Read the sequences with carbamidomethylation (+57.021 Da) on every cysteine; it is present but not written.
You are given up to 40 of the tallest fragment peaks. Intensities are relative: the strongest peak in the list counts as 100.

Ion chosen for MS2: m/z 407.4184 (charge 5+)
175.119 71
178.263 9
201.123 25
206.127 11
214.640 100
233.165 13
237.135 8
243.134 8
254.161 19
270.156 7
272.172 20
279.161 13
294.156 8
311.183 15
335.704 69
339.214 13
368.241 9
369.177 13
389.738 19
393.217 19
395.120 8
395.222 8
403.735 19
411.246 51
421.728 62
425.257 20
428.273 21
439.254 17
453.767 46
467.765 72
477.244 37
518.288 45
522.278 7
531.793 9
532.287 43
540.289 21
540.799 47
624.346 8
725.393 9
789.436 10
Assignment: GPRPIREAGEQGDIEPRR 99%
Molecular formula: C84H141N31O28
Theoretical neutral mass: 2032.0562 Da
Precursor error: -0.3 ppm
Explained intensity: 70%
Backbone bonds with an ion: 12 of 17
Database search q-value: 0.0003
Organism: Homo sapiens
Residues the ladder does not order: G1-R3, P4-R6, P16-R17
Assignments:
175.119 71 y(1)
178.263 9 n/a
201.123 25 n/a
206.127 11 y(3)-NH3 2+
214.640 100 y(3) 2+
233.165 13 n/a
237.135 8 n/a
243.134 8 int IE
254.161 19 int PR
270.156 7 y(4)-H2O 2+
272.172 20 n/a
279.161 13 y(4) 2+
294.156 8 b(3)-NH3
311.183 15 b(3)
335.704 69 y(5) 2+
339.214 13 b(6) 2+
368.241 9 n/a
369.177 13 n/a
389.738 19 n/a
393.217 19 y(6) 2+
395.120 8 n/a
395.222 8 b(7)-NH3 2+
403.735 19 b(7) 2+
411.246 51 y(3)-NH3
421.728 62 y(7) 2+
425.257 20 n/a
428.273 21 y(3)
439.254 17 b(8) 2+
453.767 46 n/a
467.765 72 b(9) 2+
477.244 37 y(8)-NH3 2+
518.288 45 n/a
522.278 7 n/a
531.793 9 n/a
532.287 43 b(10) 2+
540.289 21 y(4)-NH3
540.799 47 n/a
624.346 8 int PIREAG
725.393 9 n/a
789.436 10 b(7)-NH3

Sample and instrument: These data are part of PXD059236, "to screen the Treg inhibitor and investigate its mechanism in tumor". organism=Homo sapiens. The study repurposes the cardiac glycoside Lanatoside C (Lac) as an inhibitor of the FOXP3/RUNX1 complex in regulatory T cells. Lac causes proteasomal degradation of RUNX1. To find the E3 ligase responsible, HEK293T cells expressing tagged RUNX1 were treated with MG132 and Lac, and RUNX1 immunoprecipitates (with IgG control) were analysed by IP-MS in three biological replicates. Recorded for this sample: strain: HEK293T expressing RUNX1-Clu-Myc; genotype: overexpression of RUNX1-Clu-Myc; treatment: MG132 then Lanatoside C; dose: MG132 5 µM; time: MG132 1 h, then Lanatoside C 6 h. Digestion enzyme: trypsin. Instrument: Orbitrap Fusion Lumos; fragmentation: HCD.